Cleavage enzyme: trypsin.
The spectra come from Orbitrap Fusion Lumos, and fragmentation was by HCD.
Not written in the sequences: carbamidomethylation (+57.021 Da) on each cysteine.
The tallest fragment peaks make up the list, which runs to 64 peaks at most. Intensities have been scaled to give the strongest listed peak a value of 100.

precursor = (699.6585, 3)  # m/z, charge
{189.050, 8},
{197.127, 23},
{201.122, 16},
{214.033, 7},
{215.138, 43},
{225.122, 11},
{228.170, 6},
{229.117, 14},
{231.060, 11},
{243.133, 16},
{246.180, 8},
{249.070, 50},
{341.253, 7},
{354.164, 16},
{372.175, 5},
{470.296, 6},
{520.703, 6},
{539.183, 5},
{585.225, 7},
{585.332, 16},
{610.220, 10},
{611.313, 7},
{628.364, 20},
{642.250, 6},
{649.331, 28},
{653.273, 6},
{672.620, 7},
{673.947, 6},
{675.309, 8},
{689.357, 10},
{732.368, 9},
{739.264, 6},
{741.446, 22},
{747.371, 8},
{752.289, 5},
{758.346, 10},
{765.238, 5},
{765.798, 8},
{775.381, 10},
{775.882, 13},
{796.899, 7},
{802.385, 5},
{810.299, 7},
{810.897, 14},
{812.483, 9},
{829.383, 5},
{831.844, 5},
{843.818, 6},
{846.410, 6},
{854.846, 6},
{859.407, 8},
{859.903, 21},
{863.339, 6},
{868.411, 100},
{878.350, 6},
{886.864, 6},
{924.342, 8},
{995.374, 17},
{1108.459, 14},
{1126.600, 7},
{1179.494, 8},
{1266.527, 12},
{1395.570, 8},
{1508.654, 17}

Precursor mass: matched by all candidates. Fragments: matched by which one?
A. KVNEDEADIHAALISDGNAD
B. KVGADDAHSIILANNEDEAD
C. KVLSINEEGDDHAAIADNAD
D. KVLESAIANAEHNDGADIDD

KVLESAIANAEHNDGADIDD, candidate D. Matched b and y ion counts: 1 for A, 1 for B, 3 for C and 12 for D.

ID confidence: 99%
Identified fragments: 228.170 is b2 | 231.060 is y2-H2O | 249.070 is y2 | 341.253 is b3 | 470.296 is b4 | 628.364 is b6 | 689.357 is b13^2+ | 741.446 is b7 | 775.381 is b15^2+ | 775.882 is b15^2+ 13C | 802.385 is b16-NH3^2+ | 810.897 is b16^2+ | 812.483 is b8 | 859.407 is b17-H2O^2+ | 859.903 is b17-NH3^2+ | 868.411 is b17^2+ | 1126.600 is b11